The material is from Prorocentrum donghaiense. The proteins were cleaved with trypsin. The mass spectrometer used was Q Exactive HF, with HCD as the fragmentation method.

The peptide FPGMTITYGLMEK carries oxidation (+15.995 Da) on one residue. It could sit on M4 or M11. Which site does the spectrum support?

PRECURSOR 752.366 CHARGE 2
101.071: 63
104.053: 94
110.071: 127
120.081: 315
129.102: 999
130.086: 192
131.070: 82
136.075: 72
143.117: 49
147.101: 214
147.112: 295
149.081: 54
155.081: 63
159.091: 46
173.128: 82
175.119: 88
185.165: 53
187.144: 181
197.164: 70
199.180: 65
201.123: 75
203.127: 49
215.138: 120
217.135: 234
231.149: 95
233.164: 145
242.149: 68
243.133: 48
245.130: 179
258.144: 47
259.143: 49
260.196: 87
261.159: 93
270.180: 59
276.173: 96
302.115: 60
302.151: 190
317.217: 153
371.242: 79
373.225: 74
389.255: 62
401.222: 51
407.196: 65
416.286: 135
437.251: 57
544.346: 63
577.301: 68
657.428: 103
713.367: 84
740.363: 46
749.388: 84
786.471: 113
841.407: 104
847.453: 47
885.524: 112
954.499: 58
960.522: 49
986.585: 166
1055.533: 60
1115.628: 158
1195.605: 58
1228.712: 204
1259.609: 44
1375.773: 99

The modification is placed on M4, which gives FPGM[Oxidation]TITYGLMEK. The ions y3 at 407.196, y5 at 577.301 and y7 at 841.407 fit M4 and not M11.

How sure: 0.99
Fragment matches: {"147.112": "y1", "407.196": "y3", "577.301": "y5", "740.363": "y6", "841.407": "y7", "954.499": "y8", "1055.533": "y9", "1259.609": "y11", "245.130": "b2", "302.151": "b3", "129.102": "y1-H2O", "130.086": "y1-NH3", "258.144": "y2-H2O", "1195.605": "y11-CH4SO", "217.135": "a2", "302.115": "int. PGM[Oxidation]", "104.053": "Imm-M", "120.081": "Imm-F", "136.075": "Imm-Y"}